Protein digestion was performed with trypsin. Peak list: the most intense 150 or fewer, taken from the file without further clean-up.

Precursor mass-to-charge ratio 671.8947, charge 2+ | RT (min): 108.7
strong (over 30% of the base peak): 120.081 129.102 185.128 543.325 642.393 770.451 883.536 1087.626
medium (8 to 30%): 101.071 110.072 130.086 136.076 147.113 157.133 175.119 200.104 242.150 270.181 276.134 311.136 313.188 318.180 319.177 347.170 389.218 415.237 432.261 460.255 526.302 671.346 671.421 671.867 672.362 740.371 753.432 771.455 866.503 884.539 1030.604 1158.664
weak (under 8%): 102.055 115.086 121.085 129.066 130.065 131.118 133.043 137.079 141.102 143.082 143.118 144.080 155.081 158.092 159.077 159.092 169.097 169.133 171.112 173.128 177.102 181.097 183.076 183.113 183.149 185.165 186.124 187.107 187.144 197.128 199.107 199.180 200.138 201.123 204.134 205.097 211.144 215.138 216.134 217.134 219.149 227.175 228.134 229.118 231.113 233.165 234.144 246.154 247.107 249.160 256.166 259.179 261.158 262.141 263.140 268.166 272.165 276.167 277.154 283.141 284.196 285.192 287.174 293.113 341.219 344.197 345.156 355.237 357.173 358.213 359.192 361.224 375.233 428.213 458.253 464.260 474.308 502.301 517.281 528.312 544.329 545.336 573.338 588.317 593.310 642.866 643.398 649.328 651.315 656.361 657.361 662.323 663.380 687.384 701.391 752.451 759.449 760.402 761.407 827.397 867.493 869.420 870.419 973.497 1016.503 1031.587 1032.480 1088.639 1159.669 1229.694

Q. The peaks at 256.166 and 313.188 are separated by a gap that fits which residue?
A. Observed difference: 57.022. Matching residue: glycine (G). Residue mass: 57.021.

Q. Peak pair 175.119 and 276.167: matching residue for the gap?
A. The observed gap, 101.048, agrees with the residue mass of threonine (T), 101.048.

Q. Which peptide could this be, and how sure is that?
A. {"LAAGFLQVPAVTR": "99%"}

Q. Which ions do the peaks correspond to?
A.
543.325,y_5+
770.451,y_7+
883.536,y_8+
120.081,imm. F
642.393,y_6+
185.128,b_2+
1087.626,y_10+
1158.664,y_11+
157.133,a_2+
175.119,y_1+
276.134,int(AGF)
389.218,int(FLQ)
1030.604,y_9+
432.261,a_5+
460.255,b_5+
242.150,int(LQ)
771.455,y_7+ isotope
884.539,y_8+ isotope
753.432,y_7-NH3+
347.170,int(AAGF)
313.188,b_4+
866.503,y_8-NH3+
318.180,int(GFL)
200.104,int(AAG)
526.302,y_5-NH3+
101.071,imm. Q
544.329,y_5+ isotope
256.166,b_3+
1088.639,y_10+ isotope
276.167,y_2+
197.128,int(VP)
228.134,int(QV)
1159.669,y_11+ isotope
643.398,y_6+ isotope
200.138,int(QV-CO)
268.166,int(VPA)
233.165,int(FL-CO)
129.066,int(AG)
261.158,int(FL)
573.338,b_6+
1229.694,y_12+
205.097,int(GF)
143.118,int(AV-CO)
171.112,int(AV)
201.123,int(VT)
169.097,int(PA)
177.102,int(GF-CO)
173.128,int(VT-CO)
545.336,y_5+ 2nd isotope
285.192,a_4+
701.391,b_7+
158.092,y_1-NH3+
143.082,int(AA)
663.380,prec-NH3++
121.085,imm. F isotope
183.113,int(VT-H2O)
141.102,int(PA-CO)
375.233,y_3+
341.219,int(LQV)
115.086,int(AA-CO)
169.133,int(VP-CO)

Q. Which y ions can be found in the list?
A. y1, y2, y3, y5, y6, y7, y8, y9, y10, y11 and y12.

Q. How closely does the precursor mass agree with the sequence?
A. Theoretical m/z = 671.8957, thus error = -1.5 ppm.

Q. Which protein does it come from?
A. Derlin-3 (Derl3, Q9D8K3), residues 6 to 18.